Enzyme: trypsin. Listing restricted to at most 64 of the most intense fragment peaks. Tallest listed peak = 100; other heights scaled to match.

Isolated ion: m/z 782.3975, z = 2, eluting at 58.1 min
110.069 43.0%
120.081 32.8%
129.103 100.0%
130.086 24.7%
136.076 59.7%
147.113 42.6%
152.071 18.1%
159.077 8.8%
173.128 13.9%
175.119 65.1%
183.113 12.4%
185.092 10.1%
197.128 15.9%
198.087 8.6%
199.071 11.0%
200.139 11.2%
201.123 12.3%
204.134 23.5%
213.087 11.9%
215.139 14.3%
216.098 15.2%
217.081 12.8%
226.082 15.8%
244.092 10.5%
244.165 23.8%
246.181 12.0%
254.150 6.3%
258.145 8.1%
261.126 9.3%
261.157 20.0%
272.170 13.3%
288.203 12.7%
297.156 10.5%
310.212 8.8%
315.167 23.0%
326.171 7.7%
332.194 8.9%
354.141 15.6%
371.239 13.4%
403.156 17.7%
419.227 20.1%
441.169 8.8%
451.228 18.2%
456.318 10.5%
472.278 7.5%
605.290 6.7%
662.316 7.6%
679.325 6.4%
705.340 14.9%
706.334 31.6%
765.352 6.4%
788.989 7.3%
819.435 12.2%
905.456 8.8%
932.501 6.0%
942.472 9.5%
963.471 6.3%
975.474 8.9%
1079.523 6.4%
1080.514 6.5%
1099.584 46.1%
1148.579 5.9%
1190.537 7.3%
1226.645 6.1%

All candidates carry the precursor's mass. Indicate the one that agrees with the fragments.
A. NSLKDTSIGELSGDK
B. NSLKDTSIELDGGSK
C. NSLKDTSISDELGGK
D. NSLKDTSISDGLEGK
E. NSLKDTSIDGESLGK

NSLKDTSISDELGGK (C).

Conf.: 0.99
Identified fragments:
129.103 → y1-H2O
147.113 → y1
130.086 → y1-NH3
204.134 → y2
315.167 → b3
261.157 → y3
705.340 → y7
297.156 → b3-H2O
905.456 → y9
1190.537 → b11